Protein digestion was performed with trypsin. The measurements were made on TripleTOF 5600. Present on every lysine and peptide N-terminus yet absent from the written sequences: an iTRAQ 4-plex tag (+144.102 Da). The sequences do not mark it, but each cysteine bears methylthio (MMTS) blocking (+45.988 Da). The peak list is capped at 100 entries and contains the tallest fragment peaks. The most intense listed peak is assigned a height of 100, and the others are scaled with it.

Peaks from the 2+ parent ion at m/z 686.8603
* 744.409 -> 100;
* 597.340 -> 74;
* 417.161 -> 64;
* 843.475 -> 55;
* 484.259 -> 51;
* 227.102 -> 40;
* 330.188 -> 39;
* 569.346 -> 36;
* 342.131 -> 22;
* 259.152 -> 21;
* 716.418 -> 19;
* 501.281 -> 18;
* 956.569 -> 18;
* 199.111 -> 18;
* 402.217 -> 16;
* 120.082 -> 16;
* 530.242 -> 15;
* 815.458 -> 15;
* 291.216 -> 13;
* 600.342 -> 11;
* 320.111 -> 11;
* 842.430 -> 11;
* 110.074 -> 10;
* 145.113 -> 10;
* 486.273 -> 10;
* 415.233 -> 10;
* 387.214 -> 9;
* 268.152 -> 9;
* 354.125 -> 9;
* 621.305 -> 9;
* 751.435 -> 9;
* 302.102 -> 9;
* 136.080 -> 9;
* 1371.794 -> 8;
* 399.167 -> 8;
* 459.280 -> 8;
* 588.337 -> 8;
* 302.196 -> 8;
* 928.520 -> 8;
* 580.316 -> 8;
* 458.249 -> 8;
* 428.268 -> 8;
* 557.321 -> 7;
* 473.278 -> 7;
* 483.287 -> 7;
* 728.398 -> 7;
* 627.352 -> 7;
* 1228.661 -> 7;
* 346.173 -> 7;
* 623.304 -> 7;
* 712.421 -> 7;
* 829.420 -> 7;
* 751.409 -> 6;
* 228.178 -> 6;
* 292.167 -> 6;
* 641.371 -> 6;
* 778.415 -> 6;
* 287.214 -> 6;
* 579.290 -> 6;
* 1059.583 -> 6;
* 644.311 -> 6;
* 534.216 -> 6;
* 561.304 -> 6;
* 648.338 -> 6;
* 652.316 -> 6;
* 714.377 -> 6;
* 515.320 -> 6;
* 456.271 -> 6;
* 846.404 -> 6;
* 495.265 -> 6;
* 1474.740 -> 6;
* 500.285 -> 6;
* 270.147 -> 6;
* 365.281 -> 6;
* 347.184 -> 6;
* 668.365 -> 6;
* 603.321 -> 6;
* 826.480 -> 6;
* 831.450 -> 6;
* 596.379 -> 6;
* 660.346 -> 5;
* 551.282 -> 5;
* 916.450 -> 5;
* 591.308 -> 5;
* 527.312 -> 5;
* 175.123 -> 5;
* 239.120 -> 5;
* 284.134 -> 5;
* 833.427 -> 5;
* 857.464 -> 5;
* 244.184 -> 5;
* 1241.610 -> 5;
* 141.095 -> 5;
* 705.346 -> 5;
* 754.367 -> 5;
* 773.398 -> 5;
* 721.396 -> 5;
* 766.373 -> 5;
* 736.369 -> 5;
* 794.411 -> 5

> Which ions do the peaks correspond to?
320.111: y3, 417.161: y4, 530.242: y5, 259.152: b1, 330.188: b2, 484.259: b4, 597.340: b5, 744.409: b6, 843.475: b7, 956.569: b8, 302.102: y3-H2O, 580.316: b5-NH3, 302.196: a2, 569.346: a5, 716.418: a6, 227.102: int. PE, 415.233: int. PGIF, 120.082: imm F

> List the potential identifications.
NAPGIFVLPEDG
Estimated probability: 99%

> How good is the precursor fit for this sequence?
Theory gives m/z 686.8651; the error is then -7.0 ppm.

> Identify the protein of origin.
Hypoxanthine-guanine phosphoribosyltransferase (DN052_06395, A0A2W1K6M2), residues 183 to 194.

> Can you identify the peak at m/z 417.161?
The ion y4 accounts for m/z 417.161: the last 4 residues (PEDG), charge 1+.